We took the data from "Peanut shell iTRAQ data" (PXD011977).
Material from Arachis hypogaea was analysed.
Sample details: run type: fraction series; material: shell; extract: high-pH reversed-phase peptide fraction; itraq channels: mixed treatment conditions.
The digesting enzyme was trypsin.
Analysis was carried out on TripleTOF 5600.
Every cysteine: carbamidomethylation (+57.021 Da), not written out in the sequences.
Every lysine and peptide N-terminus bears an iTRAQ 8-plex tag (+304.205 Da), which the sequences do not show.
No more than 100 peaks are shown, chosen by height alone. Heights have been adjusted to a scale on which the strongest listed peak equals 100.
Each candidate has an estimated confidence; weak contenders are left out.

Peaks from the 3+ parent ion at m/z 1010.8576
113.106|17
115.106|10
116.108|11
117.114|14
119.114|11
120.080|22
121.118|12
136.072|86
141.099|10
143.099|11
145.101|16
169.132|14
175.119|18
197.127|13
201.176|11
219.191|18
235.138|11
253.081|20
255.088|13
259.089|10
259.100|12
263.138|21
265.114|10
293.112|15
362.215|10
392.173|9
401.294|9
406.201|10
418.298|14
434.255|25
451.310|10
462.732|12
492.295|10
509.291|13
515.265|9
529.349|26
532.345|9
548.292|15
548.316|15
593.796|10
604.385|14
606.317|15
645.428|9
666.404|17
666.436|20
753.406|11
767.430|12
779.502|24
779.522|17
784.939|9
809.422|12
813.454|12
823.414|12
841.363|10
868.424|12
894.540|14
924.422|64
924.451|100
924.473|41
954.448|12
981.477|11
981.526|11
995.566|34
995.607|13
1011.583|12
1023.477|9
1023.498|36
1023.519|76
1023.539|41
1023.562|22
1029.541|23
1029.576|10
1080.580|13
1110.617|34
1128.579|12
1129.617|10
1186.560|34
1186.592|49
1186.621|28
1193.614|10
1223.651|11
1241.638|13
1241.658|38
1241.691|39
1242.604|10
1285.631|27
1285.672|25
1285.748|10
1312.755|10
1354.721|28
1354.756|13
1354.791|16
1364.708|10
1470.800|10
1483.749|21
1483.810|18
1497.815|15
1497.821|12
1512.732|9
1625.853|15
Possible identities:
1. ENFNDVYVVYELMDTDLHQIIR (99%)
Monoisotopic mass: 3029.5111 Da
Precursor error: +13.1 ppm
Order not shown by the fragments: F3-N4, V9-Y10, M13-D14, T15-D16
Labelled peaks: y1 = 175.119; y3 = 401.294; y4 = 529.349; y5 = 666.404; y6 = 779.502; y8 = 995.566; y10 = 1241.638; y11 = 1354.721; y12 = 1483.749; b1 = 434.255; b2 = 548.292; b4 = 809.422; b5 = 924.451; b6 = 1023.498; b7 = 1186.560; b8 = 1285.631; b18-H2O^2 = 1242.604; int(LHQI) = 492.295; reporter ion = 113.106; reporter ion = 115.106; reporter ion = 116.108; reporter ion = 117.114; reporter ion = 119.114; reporter ion = 121.118